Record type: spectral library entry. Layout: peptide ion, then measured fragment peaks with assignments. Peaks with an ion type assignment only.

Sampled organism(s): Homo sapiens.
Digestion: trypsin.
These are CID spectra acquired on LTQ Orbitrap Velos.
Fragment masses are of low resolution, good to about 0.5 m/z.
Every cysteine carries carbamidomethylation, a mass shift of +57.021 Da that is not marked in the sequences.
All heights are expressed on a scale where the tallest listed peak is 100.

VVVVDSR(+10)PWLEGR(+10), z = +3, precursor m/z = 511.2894
- 667.13 | 100 <y11^2+>
- 568.30 | 37 <y9^2+>
- 617.65 | 33 <y10^2+>
- 484.49 | 11 <y4>
- 298.27 | 5 <b3>
- 599.24 | 4 <b6>
P(correct): 0.95

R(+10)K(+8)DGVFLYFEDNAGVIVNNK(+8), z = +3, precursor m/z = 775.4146
- 816.21 | 100 <b14^2+>
- 595.37 | 94 <y5>
- 921.79 | 77 <b16^2+>
- 865.46 | 77 <b15^2+>
- 694.93 | 71 <b11^2+>
- 997.39 | 69 <b8>
- 971.73 | 58 <b17^2+>
- 637.43 | 43 <b10^2+>
- 998.37 | 42 <b8 M+1>
- 751.41 | 37 <y7>
- 834.39 | 37 <b7>
- 1051.45 | 37 <y10>
- 482.32 | 37 <y4>
- 936.47 | 36 <y9>
- 383.31 | 31 <y3>
- 822.49 | 27 <y8>
- 721.30 | 25 <b6>
- 664.39 | 25 <y12^2+>
- 937.52 | 24 <y9 M+1>
P(correct): 0.99

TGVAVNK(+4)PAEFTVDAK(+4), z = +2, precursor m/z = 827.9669
- 981.49 | 100 <y9>
- 982.43 | 61 <y9 M+1>
- 1227.73 | 23 <y11>
- 1228.67 | 15 <y11 M+1>
- 1113.60 | 12 <y10>
- 525.24 | 12 <b6-NH3>
- 1433.76 | 11 <b14>
- 1434.75 | 10 <b14 M+1>
- 699.61 | 10 <y13^2+>
- 971.57 | 8 <b10>
- 684.40 | 7 <y6>
- 963.55 | 7 <y9-H2O>
- 1095.66 | 6 <y10-H2O>
- 428.37 | 6 <b5>
- 884.51 | 6 <y8>
- 1397.76 | 6 <y13>
- 1318.87 | 5 <b13>
- 1326.80 | 5 <y12>
- 771.39 | 5 <b8>
- 537.38 | 5 <y5>
- 953.49 | 5 <b10-H2O>
- 674.39 | 5 <b7>
- 1327.83 | 5 <y12 M+1>
- 1398.84 | 4 <y13 M+1>
- 337.24 | 4 <y3>
- 666.38 | 4 <y6-H2O>
P(correct): 0.99